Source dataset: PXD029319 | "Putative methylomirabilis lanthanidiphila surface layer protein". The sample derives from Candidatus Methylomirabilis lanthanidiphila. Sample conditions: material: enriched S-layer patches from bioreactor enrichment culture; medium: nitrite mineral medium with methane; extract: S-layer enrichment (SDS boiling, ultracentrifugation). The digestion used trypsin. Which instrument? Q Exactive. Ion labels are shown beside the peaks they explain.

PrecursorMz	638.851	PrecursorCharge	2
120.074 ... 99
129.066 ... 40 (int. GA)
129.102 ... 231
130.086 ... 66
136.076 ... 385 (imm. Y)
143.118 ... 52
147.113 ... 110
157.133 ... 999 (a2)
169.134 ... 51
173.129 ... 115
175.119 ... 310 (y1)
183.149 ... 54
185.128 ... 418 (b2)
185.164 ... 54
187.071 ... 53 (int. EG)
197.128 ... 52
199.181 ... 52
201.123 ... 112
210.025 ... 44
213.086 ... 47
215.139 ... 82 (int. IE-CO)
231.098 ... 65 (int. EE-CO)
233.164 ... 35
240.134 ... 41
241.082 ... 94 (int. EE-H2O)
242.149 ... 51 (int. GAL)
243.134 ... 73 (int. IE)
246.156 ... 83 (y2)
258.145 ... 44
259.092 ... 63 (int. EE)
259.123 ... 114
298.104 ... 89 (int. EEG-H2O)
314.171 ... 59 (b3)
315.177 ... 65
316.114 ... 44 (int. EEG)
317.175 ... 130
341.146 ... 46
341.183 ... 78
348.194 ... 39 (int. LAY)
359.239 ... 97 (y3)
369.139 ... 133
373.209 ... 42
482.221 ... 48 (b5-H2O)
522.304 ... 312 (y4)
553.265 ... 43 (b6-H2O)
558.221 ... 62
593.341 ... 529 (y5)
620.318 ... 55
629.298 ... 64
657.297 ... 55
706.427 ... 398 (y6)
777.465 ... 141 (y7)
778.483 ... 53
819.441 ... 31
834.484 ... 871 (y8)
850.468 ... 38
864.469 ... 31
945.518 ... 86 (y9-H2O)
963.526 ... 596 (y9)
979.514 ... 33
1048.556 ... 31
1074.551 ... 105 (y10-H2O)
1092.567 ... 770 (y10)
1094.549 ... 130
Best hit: AIEEGALAYLAR, probability 0.99
Theoretical neutral mass: 1275.6823 Da; Explained intensity: 74%; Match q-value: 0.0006; Species: Candidatus Methylomirabilis